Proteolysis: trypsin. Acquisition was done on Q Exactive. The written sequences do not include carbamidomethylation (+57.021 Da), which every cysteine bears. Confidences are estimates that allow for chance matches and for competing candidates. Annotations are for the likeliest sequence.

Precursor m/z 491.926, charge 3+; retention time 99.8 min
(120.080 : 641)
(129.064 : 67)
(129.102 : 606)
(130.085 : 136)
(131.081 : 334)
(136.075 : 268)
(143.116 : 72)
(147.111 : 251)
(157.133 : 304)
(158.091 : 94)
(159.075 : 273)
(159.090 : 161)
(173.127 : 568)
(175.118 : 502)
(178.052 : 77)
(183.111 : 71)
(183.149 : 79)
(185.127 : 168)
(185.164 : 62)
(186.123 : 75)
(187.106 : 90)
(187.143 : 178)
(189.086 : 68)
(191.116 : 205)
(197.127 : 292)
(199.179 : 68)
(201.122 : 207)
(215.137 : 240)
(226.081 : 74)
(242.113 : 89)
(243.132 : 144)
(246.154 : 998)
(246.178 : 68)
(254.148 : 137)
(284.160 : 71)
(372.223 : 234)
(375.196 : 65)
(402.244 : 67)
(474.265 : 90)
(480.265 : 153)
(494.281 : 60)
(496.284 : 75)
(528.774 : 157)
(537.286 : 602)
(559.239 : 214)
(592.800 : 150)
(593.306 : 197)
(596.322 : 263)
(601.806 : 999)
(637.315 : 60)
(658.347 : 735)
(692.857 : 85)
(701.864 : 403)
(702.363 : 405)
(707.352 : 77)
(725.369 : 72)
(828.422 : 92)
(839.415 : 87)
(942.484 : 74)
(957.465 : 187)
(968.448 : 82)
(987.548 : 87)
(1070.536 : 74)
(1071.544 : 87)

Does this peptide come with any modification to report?
Modifications to report: none.

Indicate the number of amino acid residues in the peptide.
It has 13 residues.

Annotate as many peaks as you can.
175.118 y1 +R | 246.154 y2 +A | 375.196 y3 +E | 474.265 y4 +V | 480.265 y8++ | 537.286 y9++ +N | 601.806 y10++ +E | 658.347 y11++ +L | 701.864 y12++ +S | 159.075 b2 +AS | 158.091 y1-NH3 | 528.774 y9-NH3++ | 592.800 y10-H2O++ | 692.857 y12-H2O++ | 254.148 b3-H2O | 131.081 a2 | 173.127 int. SL-CO | 183.111 int. SL-H2O | 201.122 int. SL | 215.137 int. LE-CO | 243.132 int. LE | 593.306 y10-H2O++ iso1 | 702.363 y12++ iso1

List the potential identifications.
1) ASLENSLREVEAR (prob. 99%)